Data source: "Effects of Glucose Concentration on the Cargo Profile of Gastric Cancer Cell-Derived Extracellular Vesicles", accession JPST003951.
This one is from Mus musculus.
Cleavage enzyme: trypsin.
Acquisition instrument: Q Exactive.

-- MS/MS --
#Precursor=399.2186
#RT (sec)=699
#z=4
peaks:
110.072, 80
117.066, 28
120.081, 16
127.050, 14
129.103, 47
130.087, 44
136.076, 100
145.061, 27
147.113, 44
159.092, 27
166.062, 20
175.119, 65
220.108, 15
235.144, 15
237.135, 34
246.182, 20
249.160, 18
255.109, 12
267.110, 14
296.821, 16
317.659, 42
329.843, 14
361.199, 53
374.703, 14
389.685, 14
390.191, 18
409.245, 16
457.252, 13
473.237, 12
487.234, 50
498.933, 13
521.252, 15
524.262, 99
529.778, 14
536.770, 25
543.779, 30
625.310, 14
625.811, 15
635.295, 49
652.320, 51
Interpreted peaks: 147.113 is y1 | 246.182 is y2 | 409.245 is y3 | 498.933 is y12(3+) | 237.135 is b2 | 536.770 is b9(2+) | 129.103 is y1-H2O | 130.087 is y1-NH3 | 110.072 is H immonium | 136.076 is Y immonium
Top hit: VHEELRNHGLYVK 0.99
Modified residues: none
Molecular formula: C71H112N22O20
Bonds covered: 6 of 12
Protein match: Neutral alpha-glucosidase AB (Ganab, Q8BHN3)
Position in protein: 479-491
Species: Mus musculus
Observed mass: 1592.845 Da